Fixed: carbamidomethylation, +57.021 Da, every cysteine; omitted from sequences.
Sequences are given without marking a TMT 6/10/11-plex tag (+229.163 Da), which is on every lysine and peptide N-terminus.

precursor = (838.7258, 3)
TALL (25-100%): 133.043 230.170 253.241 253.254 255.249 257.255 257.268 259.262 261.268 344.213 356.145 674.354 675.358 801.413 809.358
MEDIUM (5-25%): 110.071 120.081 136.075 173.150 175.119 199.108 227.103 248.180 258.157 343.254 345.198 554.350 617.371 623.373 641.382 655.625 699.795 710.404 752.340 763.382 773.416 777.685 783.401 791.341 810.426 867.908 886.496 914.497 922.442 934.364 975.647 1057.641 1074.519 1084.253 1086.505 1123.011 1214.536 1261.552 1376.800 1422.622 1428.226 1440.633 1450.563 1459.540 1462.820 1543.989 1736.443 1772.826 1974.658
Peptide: NPLSCLCPEEYIGTTCNTR - 0.99
Modifications: only the fixed ones
Elemental formula: C101[13C]4H169N28[15N]O36S3
Mass error: +0.2 ppm
Matched intensity: 40%
Bond coverage: 11 of 18
Neutral mass: 2513.156 Da
Stretches of unproven order: P2-L3, P8-E9, E10-Y11, T14-T18
Fragment annotation: 133.043: immonium C(cam) | 136.075: immonium Y | 175.119: y1 | 230.170: cleaved tag | 258.157: y2-H2O | 344.213: b1 | 356.145: PEE internal | 554.350: b3 | 623.373: b4-H2O | 641.382: b4 | 752.340: y6 | 773.416: a5 | 783.401: b5-H2O | 791.341: y7-H2O | 801.413: b5 | 809.358: y7 | 886.496: a6 | 914.497: b6 | 922.442: y8 | 1074.519: b7 | 1214.536: y10 | 1422.622: y12-H2O | 1440.633: y12

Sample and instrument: Sample from Mytilus galloprovincialis. The sample: material: oocytes; multiplexed conditions: seawater control, DMSO 1.5 M, ethylene glycol 1.5 M, each cryoprotectant with flash freezing or monitored slow freezing; fraction: 5. Proteins were subjected to digestion with trypsin. Instrument = LTQ Orbitrap Elite.